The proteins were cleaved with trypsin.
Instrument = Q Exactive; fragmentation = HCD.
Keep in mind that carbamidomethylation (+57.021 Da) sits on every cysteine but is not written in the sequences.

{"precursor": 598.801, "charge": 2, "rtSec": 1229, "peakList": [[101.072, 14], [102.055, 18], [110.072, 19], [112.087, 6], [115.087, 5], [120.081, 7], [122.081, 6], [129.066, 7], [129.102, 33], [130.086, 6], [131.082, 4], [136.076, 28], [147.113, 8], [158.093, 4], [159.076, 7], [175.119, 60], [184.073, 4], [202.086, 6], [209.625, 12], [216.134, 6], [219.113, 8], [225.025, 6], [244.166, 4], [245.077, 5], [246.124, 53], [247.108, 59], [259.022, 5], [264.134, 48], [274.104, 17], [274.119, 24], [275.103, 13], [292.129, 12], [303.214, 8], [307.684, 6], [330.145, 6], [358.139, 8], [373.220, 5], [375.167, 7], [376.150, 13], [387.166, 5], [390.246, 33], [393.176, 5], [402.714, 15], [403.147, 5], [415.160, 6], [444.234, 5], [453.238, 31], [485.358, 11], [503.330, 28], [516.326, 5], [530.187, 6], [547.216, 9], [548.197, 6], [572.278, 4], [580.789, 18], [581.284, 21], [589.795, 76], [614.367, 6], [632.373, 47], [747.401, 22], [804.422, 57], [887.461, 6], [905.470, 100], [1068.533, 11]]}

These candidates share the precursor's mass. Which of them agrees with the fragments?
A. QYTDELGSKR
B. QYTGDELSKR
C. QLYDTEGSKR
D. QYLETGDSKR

B

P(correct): 99%
What each peak is:
m/z 101.072: a1+
m/z 102.055: E immonium
m/z 112.087: R-NH3 immonium
m/z 131.082: int. TG-CO
m/z 136.076: Y immonium
m/z 158.093: y1-NH3+
m/z 159.076: int. TG
m/z 175.119: y1+
m/z 216.134: int. SK
m/z 245.077: int. DE
m/z 264.134: a2+
m/z 274.104: int. TGD
m/z 274.119: b2-H2O+
m/z 275.103: b2-NH3+
m/z 292.129: b2+
m/z 303.214: y2+
m/z 307.684: y5-H2O++
m/z 373.220: y3-NH3+
m/z 375.167: b3-H2O+
m/z 376.150: b3-NH3+
m/z 390.246: y3+
m/z 393.176: b3+
m/z 402.714: y7++
m/z 403.147: int. TGDE
m/z 444.234: y8-H2O++
m/z 453.238: y8++
m/z 503.330: y4+
m/z 547.216: b5-H2O+
m/z 548.197: b5-NH3+
m/z 589.795: precursor-H2O++
m/z 614.367: y5-H2O+
m/z 632.373: y5+
m/z 747.401: y6+
m/z 804.422: y7+
m/z 887.461: y8-H2O+
m/z 905.470: y8+
m/z 1068.533: y9+